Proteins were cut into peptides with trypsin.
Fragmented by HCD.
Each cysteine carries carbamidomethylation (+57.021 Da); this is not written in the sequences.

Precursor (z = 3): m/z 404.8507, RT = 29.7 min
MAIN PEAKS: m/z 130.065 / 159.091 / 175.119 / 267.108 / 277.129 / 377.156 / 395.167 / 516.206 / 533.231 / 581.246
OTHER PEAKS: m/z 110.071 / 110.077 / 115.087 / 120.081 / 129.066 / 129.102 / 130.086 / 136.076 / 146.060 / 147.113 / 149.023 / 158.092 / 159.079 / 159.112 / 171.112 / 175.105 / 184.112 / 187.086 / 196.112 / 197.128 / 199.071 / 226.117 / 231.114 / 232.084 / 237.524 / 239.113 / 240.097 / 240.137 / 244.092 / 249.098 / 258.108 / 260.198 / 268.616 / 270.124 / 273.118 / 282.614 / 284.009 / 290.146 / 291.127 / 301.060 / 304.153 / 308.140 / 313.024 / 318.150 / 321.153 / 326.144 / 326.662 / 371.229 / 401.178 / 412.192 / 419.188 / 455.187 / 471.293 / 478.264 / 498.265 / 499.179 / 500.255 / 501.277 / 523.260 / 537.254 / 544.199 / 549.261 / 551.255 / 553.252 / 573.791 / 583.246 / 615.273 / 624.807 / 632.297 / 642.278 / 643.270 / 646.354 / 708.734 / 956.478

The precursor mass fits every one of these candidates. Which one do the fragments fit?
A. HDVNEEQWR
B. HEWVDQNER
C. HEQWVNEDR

C, that is, HEQWVNEDR. b and y ions that find a matching peak: 1 for A, 3 for B and 9 for C.

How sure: 99%
Assigned peaks: 175.119 y1 +R, 290.146 y2 +D, 419.188 y3 +E, 533.231 y4 +N, 632.297 y5 +V, 267.108 b2 +HE, 395.167 b3 +Q, 581.246 b4 +W, 291.127 b4 2+, 158.092 y1-NH3, 273.118 y2-NH3, 401.178 y3-H2O, 516.206 y4-NH3, 615.273 y5-NH3, 308.140 y5-NH3 2+, 249.098 b2-H2O, 377.156 b3-H2O, 282.614 b4-NH3 2+, 239.113 a2, 553.252 a4, 240.097 internal EQ-H2O, 244.092 internal NE, 258.108 internal EQ, 110.071 immonium H, 159.091 immonium W